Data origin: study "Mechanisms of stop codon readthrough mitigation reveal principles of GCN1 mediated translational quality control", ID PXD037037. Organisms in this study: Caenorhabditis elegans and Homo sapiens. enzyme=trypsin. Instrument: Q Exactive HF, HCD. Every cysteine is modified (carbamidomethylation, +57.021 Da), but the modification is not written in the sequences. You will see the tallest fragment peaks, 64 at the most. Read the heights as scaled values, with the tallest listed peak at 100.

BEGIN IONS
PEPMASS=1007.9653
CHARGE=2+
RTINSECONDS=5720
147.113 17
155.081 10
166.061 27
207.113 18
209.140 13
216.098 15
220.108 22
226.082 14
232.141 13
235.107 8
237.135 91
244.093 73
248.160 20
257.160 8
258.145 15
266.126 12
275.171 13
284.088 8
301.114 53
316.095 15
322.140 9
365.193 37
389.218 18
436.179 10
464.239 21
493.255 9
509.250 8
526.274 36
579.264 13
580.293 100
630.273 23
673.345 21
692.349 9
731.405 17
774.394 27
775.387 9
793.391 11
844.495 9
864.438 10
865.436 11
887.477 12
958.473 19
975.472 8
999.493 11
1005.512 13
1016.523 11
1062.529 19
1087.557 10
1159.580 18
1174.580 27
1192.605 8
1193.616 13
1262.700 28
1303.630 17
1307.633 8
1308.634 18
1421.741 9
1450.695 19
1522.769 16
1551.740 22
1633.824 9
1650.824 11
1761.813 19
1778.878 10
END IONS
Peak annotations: 147.113 y_1+ +K; 275.171 y_2+ +Q; 389.218 y_3+ +N; 526.274 y_4+ +H; 673.345 y_5+ +F; 774.394 y_6+ +T; 887.477 y_7+ +I; 1016.523 y_8+ +E; 1087.557 y_9+ +A; 1174.580 y_10+ +S; 1303.630 y_11+ +E; 1450.695 y_12+ +F; 1551.740 y_13+ +T; 244.093 b_2+ +NE; 301.114 b_3+ +G; 257.160 y_2-H2O+; 258.145 y_2-NH3+; 509.250 y_4-NH3+; 999.493 y_8-NH3+; 226.082 b_2-H2O+; 284.088 b_3-NH3+; 216.098 a_2+; 322.140 internal-GYT
Match: NEGYTFESAEITFHNQK
Confidence: 99%
Formula: C89H127N23O31 | Precursor error: +4.6 ppm | Matched intensity: 38% | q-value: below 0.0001 | Observed mass: 2013.916 Da | Residues whose order the peaks leave open: N1-E2
Probably co-isolated: VHQQTIDSIQATLDSETK/2 at m/z 1007.51, with 237.135 b_2+; 248.160 y_2+; 365.193 b_3+; 464.239 y_4+; 493.255 b_4+; 579.264 y_5+; 692.349 y_6+; 793.391 y_7+; 864.438 y_8+; 1192.605 y_11+; 1307.633 y_12+